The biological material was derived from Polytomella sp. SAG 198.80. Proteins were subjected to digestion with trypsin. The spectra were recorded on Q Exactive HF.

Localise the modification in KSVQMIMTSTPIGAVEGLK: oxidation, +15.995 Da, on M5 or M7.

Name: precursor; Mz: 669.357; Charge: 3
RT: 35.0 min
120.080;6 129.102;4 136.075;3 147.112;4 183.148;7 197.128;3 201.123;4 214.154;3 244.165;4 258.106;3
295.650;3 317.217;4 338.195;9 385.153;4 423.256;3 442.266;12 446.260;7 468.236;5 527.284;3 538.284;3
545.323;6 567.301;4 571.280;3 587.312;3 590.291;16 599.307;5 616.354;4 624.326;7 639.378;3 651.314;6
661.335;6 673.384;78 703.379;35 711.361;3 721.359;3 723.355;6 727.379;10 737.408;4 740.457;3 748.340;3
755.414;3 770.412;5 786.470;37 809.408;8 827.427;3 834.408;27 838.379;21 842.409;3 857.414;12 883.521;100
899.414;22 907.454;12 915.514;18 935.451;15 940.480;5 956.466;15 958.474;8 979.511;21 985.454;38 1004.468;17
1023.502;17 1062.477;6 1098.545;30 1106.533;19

Compatible with b5++ at 295.650, b5 at 590.291 and b6 at 703.379: M5. Not compatible: M7. The site is M5: KSVQM[Oxidation]IMTSTPIGAVEGLK.

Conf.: 0.99
Peaks accounted for:
* 129.102 = y1-H2O
* 147.112 = y1
* 295.650 = b5++
* 317.217 = y3
* 442.266 = y9++
* 446.260 = y4
* 468.236 = b8++
* 545.323 = y5
* 590.291 = b5
* 639.378 = b6-CH4SO
* 673.384 = y7
* 703.379 = b6
* 786.470 = y8
* 834.408 = b7
* 883.521 = y9